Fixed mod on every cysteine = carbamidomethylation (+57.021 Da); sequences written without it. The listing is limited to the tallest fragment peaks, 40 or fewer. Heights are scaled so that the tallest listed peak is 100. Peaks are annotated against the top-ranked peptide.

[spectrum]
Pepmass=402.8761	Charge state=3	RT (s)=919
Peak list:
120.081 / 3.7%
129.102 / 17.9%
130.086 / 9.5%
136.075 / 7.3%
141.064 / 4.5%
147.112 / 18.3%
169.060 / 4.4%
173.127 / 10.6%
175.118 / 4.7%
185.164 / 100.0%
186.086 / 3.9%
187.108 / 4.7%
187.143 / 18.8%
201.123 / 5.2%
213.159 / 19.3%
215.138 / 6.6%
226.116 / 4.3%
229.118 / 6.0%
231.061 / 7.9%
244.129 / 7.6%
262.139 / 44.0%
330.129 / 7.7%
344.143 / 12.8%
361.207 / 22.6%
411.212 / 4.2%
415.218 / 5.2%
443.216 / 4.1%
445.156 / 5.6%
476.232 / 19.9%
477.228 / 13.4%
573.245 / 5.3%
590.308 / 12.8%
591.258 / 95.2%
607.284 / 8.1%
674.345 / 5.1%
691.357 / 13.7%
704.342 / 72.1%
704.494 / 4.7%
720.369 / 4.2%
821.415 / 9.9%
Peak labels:
  147.112 y1 +K
  607.284 y5
  720.369 y6 +L
  821.415 y7 +T
  411.212 y7²⁺
  186.086 b2 +AN
  129.102 y1-H2O
  130.086 y1-NH3
  169.060 b2-NH3
Peptide call: ANSITLDGCKK (prob. 0.90)
Modified residues: only the fixed ones
Chemical formula: C49H87N15O18S
Theoretical neutral mass: 1205.6074 Da
Error: -0.8 ppm
Intensity explained: 13%
Cleavages seen: 5 of 10
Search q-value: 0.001
Protein match: C-CAP/cofactor C-like domain-containing protein (cas-1, Q95YA9)
Taxon: Caenorhabditis elegans
Order taken from the database: A1-N2, S3-I4, D7-K10

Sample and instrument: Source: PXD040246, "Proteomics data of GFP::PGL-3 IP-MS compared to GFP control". Origin (species): Caenorhabditis elegans. Sample conditions: material: embryos; treatment: heat stress (26 °C); extract: GFP-Trap immunoprecipitation. The sample was digested using trypsin. Instrument: Orbitrap Exploris 480; fragmentation: HCD.